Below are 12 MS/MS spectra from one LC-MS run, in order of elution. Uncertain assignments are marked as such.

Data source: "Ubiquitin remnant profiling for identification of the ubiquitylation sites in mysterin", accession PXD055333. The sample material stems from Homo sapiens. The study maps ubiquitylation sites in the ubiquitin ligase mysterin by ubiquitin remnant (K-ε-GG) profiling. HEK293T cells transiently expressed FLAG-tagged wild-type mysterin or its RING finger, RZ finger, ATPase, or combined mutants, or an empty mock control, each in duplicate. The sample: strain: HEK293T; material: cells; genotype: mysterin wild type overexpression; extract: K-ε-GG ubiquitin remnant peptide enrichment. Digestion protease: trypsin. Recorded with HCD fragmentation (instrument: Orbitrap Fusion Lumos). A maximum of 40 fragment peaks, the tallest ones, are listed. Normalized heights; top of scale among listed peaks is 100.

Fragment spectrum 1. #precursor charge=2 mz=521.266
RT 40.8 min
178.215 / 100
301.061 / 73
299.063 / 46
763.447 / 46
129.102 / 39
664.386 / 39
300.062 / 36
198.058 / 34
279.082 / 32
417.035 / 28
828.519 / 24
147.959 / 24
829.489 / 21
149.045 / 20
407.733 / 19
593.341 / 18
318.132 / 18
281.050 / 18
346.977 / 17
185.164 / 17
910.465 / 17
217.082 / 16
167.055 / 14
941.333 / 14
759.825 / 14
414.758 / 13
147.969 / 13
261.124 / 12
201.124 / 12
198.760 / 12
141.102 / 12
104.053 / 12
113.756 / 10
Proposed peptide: M[Oxidation]MVAGFK[GG]K
Match probability: 55%
Competing matches: MM[Oxidation]VAGFK[GG]K [35%]
Protein match: Heterogeneous nuclear ribonucleoprotein U (HNRNPU, Q00839)
Organism: Homo sapiens
Assignments, assuming the first:
- 763.447: y6
- 129.102: y1-H2O
- 664.386: y5
- 279.082: b2
- 593.341: y4
- 104.053: imm. M

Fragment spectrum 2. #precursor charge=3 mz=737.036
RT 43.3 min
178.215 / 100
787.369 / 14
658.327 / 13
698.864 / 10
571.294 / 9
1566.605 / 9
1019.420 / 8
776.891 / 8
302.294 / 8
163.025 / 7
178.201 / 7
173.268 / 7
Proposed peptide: TK[GG]LHQLSGSDQLESTAHSR
Match probability: 60%
Competing matches: none in contention
Assignments:
- 787.369: y7
- 658.327: y6
- 571.294: y5

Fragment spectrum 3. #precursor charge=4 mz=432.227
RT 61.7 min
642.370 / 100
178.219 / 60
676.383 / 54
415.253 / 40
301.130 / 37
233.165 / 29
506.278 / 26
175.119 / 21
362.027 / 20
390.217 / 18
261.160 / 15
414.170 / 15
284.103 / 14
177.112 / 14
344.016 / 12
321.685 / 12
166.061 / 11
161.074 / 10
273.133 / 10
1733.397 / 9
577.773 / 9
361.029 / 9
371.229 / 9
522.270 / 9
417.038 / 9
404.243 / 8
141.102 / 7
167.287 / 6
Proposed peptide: FIFNYVYHPK[GG]GAR
Match probability: 90%
Competing matches: none in contention
Share of listed intensity explained: 34%
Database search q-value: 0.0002
Protein match: Polycomb protein SUZ12 (SUZ12, Q15022)
Organism: Homo sapiens
Assignments:
- 642.370: y5
- 233.165: a2
- 175.119: y1
- 390.217: y6²⁺
- 261.160: b2
- 321.685: y5²⁺
- 522.270: b4

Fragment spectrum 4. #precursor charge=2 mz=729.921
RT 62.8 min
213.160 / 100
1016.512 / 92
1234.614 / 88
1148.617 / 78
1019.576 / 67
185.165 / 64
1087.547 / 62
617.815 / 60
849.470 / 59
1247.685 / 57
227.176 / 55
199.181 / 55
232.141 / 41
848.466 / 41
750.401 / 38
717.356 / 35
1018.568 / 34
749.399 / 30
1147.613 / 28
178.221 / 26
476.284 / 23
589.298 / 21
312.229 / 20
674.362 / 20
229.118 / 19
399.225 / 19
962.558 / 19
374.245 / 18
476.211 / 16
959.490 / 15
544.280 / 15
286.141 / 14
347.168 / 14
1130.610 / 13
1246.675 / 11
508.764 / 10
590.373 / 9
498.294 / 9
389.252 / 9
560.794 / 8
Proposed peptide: VLVEGIVC[Carbamidomethyl]ISK[GG]K
Match probability: 90%
Competing matches: VLVEGIVC[Carbamidomethyl]ISKK[GG] [5%]
Share of listed intensity explained: 28%
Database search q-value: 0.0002
Protein match: E3 ubiquitin-protein ligase RNF213 (RNF213, Q63HN8)
Organism: Homo sapiens
Assignments, assuming the first:
- 213.160: b2
- 185.165: a2
- 848.466: y6
- 1018.568: y8
- 749.399: y5
- 1147.613: y9
- 476.284: y3
- 312.229: b3
- 399.225: int. LVEG
- 286.141: int. VEG
- 1246.675: y10
- 498.294: b5
- 389.252: y2

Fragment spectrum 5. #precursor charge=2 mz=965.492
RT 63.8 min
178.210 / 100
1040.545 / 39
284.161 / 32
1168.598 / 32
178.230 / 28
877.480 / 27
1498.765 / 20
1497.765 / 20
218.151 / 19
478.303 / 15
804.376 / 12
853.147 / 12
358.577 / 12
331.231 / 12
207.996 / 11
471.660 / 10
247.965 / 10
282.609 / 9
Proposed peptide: TSIMSK[GG]QYGNEVFLAK
Match probability: 90%
Competing matches: none in contention
Share of listed intensity explained: 51%
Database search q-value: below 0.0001
Protein match: T-complex protein 1 subunit theta (CCT8, P50990)
Organism: Homo sapiens
Assignments:
- 1040.545: y9
- 284.161: b3-H2O
- 1168.598: y10
- 877.480: y8
- 1498.765: y12 isotope
- 1497.765: y12
- 218.151: y2
- 478.303: y4
- 331.231: y3

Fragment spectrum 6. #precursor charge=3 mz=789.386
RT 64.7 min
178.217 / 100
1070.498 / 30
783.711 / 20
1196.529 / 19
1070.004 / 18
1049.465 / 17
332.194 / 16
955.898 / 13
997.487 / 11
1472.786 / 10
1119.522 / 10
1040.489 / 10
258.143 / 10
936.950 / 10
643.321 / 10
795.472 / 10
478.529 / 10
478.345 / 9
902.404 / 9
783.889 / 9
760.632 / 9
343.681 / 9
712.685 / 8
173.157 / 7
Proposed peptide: KVEQWKEK[GG]FFEDYYGQK
Match probability: 50%
Competing matches: KVEQWK[GG]EKFFEDYYGQK [40%]
Protein match: Polycomb group protein ASXL1 (ASXL1, Q8IXJ9)
Organism: Homo sapiens
Assignments, assuming the first:
- 1070.498: y15²⁺ isotope
- 783.711: parent-NH3³⁺
- 1196.529: y9
- 1070.004: y15²⁺
- 1049.465: y8
- 332.194: y3
- 1119.522: y16²⁺
- 258.143: y2-NH3
- 902.404: y7

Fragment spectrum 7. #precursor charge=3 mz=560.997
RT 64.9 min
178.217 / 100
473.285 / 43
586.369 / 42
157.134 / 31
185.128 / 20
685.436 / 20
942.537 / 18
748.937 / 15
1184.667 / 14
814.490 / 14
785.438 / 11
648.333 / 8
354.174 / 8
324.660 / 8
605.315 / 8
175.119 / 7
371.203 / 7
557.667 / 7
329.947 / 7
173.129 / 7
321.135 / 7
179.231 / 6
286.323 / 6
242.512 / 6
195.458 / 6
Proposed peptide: ALLAQK[GG]QEVLGQLR
Match probability: 99%
Competing matches: none in contention
Share of listed intensity explained: 54%
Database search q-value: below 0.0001
Protein match: E3 ubiquitin-protein ligase TRIM56 (TRIM56, Q9BRZ2)
Organism: Homo sapiens
Assignments:
- 473.285: y4
- 586.369: y5
- 157.134: a2
- 185.128: b2
- 685.436: y6
- 942.537: y8
- 748.937: y12²⁺
- 1184.667: y9
- 814.490: y7
- 175.119: y1
- 371.203: int. QK[GG]

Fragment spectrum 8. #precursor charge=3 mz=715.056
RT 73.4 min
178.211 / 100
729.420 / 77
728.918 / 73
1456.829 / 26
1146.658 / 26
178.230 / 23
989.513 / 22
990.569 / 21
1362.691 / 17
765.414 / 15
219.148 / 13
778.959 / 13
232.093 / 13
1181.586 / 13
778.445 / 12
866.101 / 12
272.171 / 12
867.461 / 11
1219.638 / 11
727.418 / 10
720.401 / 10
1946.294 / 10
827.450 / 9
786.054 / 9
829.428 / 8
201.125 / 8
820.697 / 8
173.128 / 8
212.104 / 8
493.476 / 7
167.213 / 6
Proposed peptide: SGSLENVPNVGVNK[GG]NIFLK
Match probability: 65%
Competing matches: SGSLENVPNVGVNKNIFLK[GG] [25%]
Protein match: Biliverdin reductase A (BLVRA, P53004)
Organism: Homo sapiens
Assignments, assuming the first:
- 729.420: y12²⁺ isotope
- 728.918: y12²⁺
- 1456.829: y12
- 1146.658: y9
- 990.569: y7
- 232.093: b3
- 778.445: y13²⁺
- 720.401: y12-NH3²⁺

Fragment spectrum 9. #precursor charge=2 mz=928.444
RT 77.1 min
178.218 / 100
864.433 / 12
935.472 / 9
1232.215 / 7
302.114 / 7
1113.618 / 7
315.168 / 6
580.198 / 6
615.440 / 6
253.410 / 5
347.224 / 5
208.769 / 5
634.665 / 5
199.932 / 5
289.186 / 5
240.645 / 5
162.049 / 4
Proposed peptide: DWYDVK[GG]APAM[Oxidation]FNIR
Match probability: 90%
Competing matches: none in contention
Share of listed intensity explained: 21%
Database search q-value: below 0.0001
Protein match: Small ribosomal subunit protein eS1 (RPS3A, P61247)
Organism: Homo sapiens
Assignments:
- 864.433: y7
- 935.472: y8
- 302.114: b2
- 1113.618: y9-CH4SO
- 580.198: b4

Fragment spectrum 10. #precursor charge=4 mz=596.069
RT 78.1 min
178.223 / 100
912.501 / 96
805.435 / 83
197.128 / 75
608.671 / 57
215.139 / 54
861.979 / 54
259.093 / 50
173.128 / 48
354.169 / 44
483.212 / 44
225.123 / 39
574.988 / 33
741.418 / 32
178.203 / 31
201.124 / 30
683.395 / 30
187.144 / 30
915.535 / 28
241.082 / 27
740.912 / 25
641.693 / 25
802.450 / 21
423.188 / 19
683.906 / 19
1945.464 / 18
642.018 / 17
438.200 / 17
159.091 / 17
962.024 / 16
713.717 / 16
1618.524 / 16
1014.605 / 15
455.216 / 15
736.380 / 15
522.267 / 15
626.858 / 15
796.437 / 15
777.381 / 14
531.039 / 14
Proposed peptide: ELDTVTLEDIKEHVKQLEK[GG]
Match probability: 85%
Competing matches: none in contention
Share of listed intensity explained: 49%
Protein match: 26S proteasome non-ATPase regulatory subunit 3 (PSMD3, O43242)
Organism: Homo sapiens
Assignments:
- 912.501: y14²⁺
- 805.435: y12²⁺
- 608.671: y14³⁺
- 215.139: a2
- 861.979: y13²⁺
- 173.128: int. TV-CO
- 225.123: b2-H2O
- 574.988: y13³⁺
- 741.418: y11²⁺ isotope
- 201.124: int. TV
- 683.395: y10²⁺
- 740.912: y11²⁺
- 641.693: y15³⁺
- 713.717: y17³⁺
- 626.858: y9²⁺
- 796.437: y12-H2O²⁺

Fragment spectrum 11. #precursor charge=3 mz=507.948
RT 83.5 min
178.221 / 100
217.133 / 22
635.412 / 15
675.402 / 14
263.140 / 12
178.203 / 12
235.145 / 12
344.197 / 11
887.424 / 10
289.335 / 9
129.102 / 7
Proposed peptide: GDPFK[GG]DIILYVK
Match probability: 60%
Competing matches: none in contention
Assignments:
- 635.412: y5
- 675.402: y10²⁺
- 887.424: b7
- 129.102: y1-H2O

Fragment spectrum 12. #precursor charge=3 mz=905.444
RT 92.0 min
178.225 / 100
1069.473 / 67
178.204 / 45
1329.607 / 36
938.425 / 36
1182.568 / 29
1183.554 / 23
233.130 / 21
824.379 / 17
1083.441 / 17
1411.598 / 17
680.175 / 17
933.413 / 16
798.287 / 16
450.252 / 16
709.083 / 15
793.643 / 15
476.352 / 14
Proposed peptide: YPLIIDPSGQATEFIMNEYK[GG]DR
Match probability: 60%
Competing matches: none in contention
Assignments:
- 1069.473: y7
- 1329.607: y9
- 938.425: y6
- 1182.568: y8
- 233.130: a2
- 824.379: y5